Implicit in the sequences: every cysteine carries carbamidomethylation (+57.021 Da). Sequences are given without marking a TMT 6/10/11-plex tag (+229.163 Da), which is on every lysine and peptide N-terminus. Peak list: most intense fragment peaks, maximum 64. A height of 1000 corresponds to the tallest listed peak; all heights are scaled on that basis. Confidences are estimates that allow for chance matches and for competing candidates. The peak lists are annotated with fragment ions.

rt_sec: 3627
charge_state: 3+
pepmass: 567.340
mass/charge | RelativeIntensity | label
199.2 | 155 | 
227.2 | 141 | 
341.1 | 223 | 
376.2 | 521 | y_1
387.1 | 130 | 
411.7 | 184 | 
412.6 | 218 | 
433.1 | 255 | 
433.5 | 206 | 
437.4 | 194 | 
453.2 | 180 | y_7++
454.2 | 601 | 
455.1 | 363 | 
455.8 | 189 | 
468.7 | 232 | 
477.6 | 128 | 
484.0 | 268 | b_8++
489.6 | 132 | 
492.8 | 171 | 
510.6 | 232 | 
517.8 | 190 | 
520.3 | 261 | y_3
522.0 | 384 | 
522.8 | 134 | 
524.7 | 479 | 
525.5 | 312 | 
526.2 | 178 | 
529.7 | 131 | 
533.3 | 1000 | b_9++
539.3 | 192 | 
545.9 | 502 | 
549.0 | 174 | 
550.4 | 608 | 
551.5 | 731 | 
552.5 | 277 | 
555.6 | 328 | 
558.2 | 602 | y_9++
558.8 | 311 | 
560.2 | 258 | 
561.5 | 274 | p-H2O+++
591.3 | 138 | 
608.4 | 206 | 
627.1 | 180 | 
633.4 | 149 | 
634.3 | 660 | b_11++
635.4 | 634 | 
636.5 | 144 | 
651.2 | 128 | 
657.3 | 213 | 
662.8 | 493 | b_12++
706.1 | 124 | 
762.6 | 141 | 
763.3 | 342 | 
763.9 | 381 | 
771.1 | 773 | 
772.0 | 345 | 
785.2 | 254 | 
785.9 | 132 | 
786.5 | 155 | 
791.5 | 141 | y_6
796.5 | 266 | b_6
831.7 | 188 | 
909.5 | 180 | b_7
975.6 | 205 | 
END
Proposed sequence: ADLGPLIGVDSGK 0.99
Theoretical neutral mass: 1698.9922 Da
Intensity explained: 26%
Backbone bonds with an ion: 8 of 12
From protein: AsmA family protein YhjG (yhjG, P37645)
Position in protein: 364-376
Termini: one end was not made by the enzyme

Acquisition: This sample is of Escherichia coli origin. Conditions of this sample: strain: DH5-alpha; material: cell lysate digest; medium: LB broth. Proteins were subjected to digestion with trypsin. Tandem mass spectra were obtained on Orbitrap Fusion by means of CID fragmentation. Fragments were measured at unit resolution, so match them within 0.5 m/z.